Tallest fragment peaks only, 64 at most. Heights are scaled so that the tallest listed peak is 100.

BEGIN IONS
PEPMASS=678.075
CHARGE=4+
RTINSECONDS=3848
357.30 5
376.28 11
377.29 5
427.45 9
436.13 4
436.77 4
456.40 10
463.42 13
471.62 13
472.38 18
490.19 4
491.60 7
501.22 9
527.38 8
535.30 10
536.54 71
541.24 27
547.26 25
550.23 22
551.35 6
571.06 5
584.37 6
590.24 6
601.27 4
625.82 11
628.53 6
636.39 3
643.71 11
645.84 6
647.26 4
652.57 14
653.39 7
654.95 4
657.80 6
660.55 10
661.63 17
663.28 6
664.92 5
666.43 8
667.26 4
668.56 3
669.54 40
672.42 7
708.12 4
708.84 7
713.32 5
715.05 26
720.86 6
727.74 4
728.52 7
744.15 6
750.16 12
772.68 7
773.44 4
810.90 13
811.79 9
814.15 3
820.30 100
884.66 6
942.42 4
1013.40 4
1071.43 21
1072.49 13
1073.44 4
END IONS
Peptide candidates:
- (tmt)-EAAPDTGAEPSPEDSDPTYSSK(tmt) [0.99]
Modifications: a TMT 6/10/11-plex tag on the N-terminus and a TMT 6/10/11-plex tag on K22
Theoretical neutral mass: 2708.2707 Da
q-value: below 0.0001
Source protein: Cell cycle and apoptosis regulator protein 2 (Ccar2, Q8VDP4)
Protein's organism: Mus musculus
Neutral mass: 2708.271 Da
Peak annotations: y1 376.28 | y6(2+) 456.40 | y2 463.42 | b3 501.22 | b9(2+) 536.54 | y3 550.23 | y3 isotope 551.35 | y11(2+) 727.74 | y13-H2O(2+) 810.90 | y13(2+) 820.30 | b8 942.42 | b9 1071.43 | b9 isotope 1072.49

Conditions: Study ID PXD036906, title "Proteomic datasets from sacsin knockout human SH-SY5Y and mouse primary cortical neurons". Taxonomy: Mus musculus. Protein cleavage by trypsin. Ion dissociation was performed by CID. Low-resolution MS/MS; allow 0.5 m/z on fragment masses.